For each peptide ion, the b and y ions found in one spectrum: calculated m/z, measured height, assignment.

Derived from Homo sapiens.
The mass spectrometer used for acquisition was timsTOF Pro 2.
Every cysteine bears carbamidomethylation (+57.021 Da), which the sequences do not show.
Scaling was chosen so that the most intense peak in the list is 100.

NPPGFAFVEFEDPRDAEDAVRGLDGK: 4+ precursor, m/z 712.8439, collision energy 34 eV
204.13 8 y2
212.10 26 b2
309.16 40 b3
366.18 52 b4
408.24 100 y8++
465.75 20 y9++
489.27 35 y5
513.25 59 b5
584.28 11 b6
744.44 19 y7
749.88 53 y14++
815.47 23 y8
830.42 24 b8
871.92 60 y16++
930.50 19 y9
945.45 34 y17++
959.46 58 b9
1009.97 37 y18++
1059.51 38 y19++
1059.54 8 y10
1133.04 46 y20++
1168.56 18 y21++
1245.61 47 y12
1350.60 8 b12
1498.76 9 y14

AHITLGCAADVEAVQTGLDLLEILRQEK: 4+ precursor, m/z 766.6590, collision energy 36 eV
322.19 21 b3
377.19 36 b7++
412.71 45 b8++
423.24 39 b4
448.23 40 b9++
505.74 9 b10++
514.81 33 y8++
536.32 38 b5
555.27 18 b11++
560.32 31 y4
571.35 30 y9++
593.34 58 b6
619.80 23 b12++
628.86 42 y10++
673.40 9 y5
713.92 100 y12++
753.37 8 b7
764.44 81 y13++
768.88 8 b15++
786.48 55 y6
824.41 47 b8
828.47 23 y14++
878.00 31 y15++
895.45 8 b9
913.52 24 y16++
915.53 15 y7
978.04 42 y17++
1010.47 41 b10
1027.58 18 y18++
1028.61 39 y8
1085.09 61 y19++
1109.54 42 b11
1120.61 35 y20++
1141.69 42 y9
1256.72 17 y10
1309.62 8 b13
1369.80 24 y11
1426.83 9 y12
1527.87 20 y13
1655.93 16 y14

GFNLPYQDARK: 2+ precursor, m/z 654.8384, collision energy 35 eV
205.10 44 b2
303.21 32 y2
319.14 96 b3
374.25 47 y3
432.22 16 b4
489.28 41 y4
529.28 16 b5
617.34 28 y5
692.34 7 b6
780.40 19 y6
877.45 100 y7
990.54 28 y8
1104.58 31 y9
1162.56 32 b10